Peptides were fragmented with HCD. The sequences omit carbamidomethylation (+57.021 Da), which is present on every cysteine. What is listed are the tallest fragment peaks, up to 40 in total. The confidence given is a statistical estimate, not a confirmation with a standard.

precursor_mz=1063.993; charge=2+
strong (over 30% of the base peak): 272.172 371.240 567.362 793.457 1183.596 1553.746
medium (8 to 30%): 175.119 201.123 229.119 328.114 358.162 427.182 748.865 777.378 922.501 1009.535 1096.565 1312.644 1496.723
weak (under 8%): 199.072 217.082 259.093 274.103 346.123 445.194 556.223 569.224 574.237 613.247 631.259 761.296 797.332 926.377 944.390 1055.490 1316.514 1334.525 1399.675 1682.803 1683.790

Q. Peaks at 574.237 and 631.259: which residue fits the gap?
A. The gap comes to 57.022. The residue that fits is glycine (G), residue mass 57.021.

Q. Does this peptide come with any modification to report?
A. No modification to report.

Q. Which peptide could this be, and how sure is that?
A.
- VEESEGPSESSSEPEPVVPR: 0.99

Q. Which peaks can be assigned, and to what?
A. 175.119 is y1 | 272.172 is y2 | 371.240 is y3 | 567.362 is y5 | 793.457 is y7 | 922.501 is y8 | 1009.535 is y9 | 1096.565 is y10 | 1183.596 is y11 | 1312.644 is y12 | 1399.675 is y13 | 1496.723 is y14 | 748.865 is y14 2+ | 1553.746 is y15 | 777.378 is y15 2+ | 1682.803 is y16 | 229.119 is b2 | 358.162 is b3 | 445.194 is b4 | 574.237 is b5 | 631.259 is b6 | 944.390 is b9 | 1334.525 is b13 | 427.182 is b4-H2O | 556.223 is b5-H2O | 613.247 is b6-H2O | 797.332 is b8-H2O | 926.377 is b9-H2O | 1316.514 is b13-H2O | 201.123 is a2 | 199.072 is int ES-H2O | 217.082 is int ES | 259.093 is int EE | 274.103 is int SEG | 328.114 is int EES-H2O | 346.123 is int EES

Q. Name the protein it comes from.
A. General transcription factor 3C polypeptide 2 (GTF3C2, Q8WUA4), residues 257 to 276.

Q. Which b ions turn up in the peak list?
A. b2, b3, b4, b5, b6, b9 and b13.